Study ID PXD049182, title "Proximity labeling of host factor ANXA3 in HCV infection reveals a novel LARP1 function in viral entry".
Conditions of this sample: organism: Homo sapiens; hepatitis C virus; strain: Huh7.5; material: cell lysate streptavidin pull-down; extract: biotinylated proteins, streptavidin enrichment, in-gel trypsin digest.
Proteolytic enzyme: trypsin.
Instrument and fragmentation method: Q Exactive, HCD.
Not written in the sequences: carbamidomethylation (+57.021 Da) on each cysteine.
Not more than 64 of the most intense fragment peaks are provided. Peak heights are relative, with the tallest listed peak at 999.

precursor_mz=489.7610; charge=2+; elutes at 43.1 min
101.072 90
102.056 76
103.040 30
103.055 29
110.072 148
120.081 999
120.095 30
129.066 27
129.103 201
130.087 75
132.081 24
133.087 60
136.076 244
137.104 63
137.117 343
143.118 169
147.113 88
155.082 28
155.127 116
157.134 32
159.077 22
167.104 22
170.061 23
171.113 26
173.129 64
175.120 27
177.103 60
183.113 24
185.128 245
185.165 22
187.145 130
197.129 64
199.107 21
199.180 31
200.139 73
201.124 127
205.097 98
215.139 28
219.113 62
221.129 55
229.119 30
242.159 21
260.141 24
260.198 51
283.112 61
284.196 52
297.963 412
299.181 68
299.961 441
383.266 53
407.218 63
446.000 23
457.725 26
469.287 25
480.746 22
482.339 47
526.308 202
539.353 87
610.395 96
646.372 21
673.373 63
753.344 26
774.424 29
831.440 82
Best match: FGTFGGLGSK[Label:13C(6)15N(2)]
Posterior probability: 0.99
Lower-ranked matches: none close
Modifications: a heavy SILAC label on K10; Theoretical neutral mass: 977.5062 Da; Mass error: +1.3 ppm; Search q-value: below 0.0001; Source protein: Neuroblast differentiation-associated protein AHNAK (AHNAK, Q09666); Order not shown by the fragments: G6-L7
Interpreted peaks:
101.072 90 n/a
102.056 76 n/a
103.040 30 n/a
103.055 29 n/a
110.072 148 n/a
120.081 999 F immonium
120.095 30 n/a
129.066 27 n/a
129.103 201 n/a
130.087 75 n/a
132.081 24 n/a
133.087 60 n/a
136.076 244 n/a
137.104 63 n/a
137.117 343 y(1)-H2O+
143.118 169 n/a
147.113 88 n/a
155.082 28 n/a
155.127 116 y(1)+
157.134 32 n/a
159.077 22 n/a
167.104 22 n/a
170.061 23 n/a
171.113 26 n/a
173.129 64 n/a
175.120 27 n/a
177.103 60 a(2)+
183.113 24 n/a
185.128 245 n/a
185.165 22 n/a
187.145 130 n/a
197.129 64 n/a
199.107 21 n/a
199.180 31 n/a
200.139 73 n/a
201.124 127 n/a
205.097 98 b(2)+
215.139 28 n/a
219.113 62 n/a
221.129 55 n/a
229.119 30 n/a
242.159 21 y(2)+
260.141 24 n/a
260.198 51 n/a
283.112 61 n/a
284.196 52 n/a
297.963 412 n/a
299.181 68 y(3)+
299.961 441 n/a
383.266 53 n/a
407.218 63 y(9)-H2O++
446.000 23 n/a
457.725 26 n/a
469.287 25 y(5)+
480.746 22 n/a
482.339 47 n/a
526.308 202 y(6)+
539.353 87 n/a
610.395 96 n/a
646.372 21 n/a
673.373 63 y(7)+
753.344 26 n/a
774.424 29 y(8)+
831.440 82 y(9)+